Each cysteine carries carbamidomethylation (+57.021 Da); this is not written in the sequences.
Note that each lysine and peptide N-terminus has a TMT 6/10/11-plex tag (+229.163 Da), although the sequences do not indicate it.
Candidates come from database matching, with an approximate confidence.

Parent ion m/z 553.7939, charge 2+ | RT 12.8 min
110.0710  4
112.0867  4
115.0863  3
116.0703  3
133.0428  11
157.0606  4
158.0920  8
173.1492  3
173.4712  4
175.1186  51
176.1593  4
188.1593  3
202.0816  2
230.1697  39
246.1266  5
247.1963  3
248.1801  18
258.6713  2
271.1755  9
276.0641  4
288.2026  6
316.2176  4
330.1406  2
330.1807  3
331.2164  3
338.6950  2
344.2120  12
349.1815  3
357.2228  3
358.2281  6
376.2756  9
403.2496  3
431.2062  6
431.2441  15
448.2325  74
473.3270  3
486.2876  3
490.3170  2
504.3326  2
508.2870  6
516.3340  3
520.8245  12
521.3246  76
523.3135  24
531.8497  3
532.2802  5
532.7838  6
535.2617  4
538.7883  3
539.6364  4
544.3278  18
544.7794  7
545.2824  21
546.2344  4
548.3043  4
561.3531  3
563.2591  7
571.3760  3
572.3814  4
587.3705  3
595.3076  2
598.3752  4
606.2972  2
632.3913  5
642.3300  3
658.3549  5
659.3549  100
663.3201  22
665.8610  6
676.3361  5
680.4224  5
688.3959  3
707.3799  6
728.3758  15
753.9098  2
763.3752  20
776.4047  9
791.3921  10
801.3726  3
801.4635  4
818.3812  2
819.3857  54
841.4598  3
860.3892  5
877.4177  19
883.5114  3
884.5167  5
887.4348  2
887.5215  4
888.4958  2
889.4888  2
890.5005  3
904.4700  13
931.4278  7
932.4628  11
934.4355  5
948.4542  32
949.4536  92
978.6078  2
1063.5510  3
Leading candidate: NSIDCIR
Match probability: 0.99
Next best: none close
Precursor error: -1.8 ppm | Matched intensity: 49% | Bond coverage: 6 of 6 | Species: Chaetomium thermophilum | Residues whose order the peaks leave open: none
Peak labels: [(112.0867, "imm. R-NH3"), (133.0428, "imm. C(cam)"), (158.0920, "y1-NH3"), (175.1186, "y1"), (230.1697, "intact tag"), (271.1755, "y2-NH3"), (276.0641, "internal-DC"), (288.2026, "y2"), (316.2176, "a1"), (344.2120, "b1"), (403.2496, "a2"), (431.2062, "y3-NH3"), (431.2441, "b2"), (448.2325, "y3"), (516.3340, "a3"), (544.3278, "b3"), (545.2824, "parent-NH3(2+)"), (546.2344, "y4-NH3"), (563.2591, "y4"), (642.3300, "b4-NH3"), (659.3549, "b4"), (676.3361, "y5"), (763.3752, "y6"), (791.3921, "a5"), (801.3726, "b5-H2O"), (819.3857, "b5"), (904.4700, "a6"), (932.4628, "b6")]

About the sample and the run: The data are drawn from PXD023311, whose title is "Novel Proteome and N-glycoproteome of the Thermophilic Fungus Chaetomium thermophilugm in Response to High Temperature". The origin of the sample is Thermochaetoides thermophila. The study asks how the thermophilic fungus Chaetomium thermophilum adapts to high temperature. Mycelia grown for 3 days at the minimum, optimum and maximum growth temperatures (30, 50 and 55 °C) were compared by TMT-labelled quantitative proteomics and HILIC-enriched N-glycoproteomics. For digestion, trypsin was used. Instrument = Q Exactive Plus; fragmentation = HCD.